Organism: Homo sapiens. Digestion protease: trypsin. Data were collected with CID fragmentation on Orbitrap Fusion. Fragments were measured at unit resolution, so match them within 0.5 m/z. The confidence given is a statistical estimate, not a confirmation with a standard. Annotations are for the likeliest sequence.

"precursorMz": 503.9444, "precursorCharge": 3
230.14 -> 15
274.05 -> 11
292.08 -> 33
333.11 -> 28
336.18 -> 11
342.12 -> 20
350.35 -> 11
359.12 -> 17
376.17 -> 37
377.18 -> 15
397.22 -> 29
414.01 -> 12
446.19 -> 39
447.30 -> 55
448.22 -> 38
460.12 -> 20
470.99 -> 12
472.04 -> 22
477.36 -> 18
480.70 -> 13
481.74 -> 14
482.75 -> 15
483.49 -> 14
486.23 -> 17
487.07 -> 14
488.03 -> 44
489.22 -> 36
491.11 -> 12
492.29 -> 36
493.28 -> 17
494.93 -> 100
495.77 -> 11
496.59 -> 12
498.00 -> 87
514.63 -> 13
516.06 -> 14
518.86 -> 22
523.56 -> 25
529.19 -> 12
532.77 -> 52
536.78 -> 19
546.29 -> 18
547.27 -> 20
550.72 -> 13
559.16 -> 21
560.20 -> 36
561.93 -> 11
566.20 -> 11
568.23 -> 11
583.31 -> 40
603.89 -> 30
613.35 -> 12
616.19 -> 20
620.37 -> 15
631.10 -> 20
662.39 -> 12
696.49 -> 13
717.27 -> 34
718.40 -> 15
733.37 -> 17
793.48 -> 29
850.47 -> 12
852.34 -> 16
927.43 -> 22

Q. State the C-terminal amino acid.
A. Arginine (R).

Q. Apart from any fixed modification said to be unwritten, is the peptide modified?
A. Yes, specifically a TMT 6/10/11-plex tag on the N-terminus.

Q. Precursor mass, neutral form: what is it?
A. M = (m/z − 1.00728) × 3 = 1508.811 Da.

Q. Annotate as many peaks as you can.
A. 498.00 = p-H2O^3, 532.77 = b_7^2, 583.31 = y_5, 446.19 = y_4, 717.27 = b_4, 292.08 = y_5^2, 793.48 = y_7, 397.22 = y_7^2, 333.11 = y_3, 927.43 = b_6, 616.19 = b_3, 359.12 = b_1, 718.40 = b_4 isotope

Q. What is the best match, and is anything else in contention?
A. [TMT6plex]-EEQTPLHIASR 99%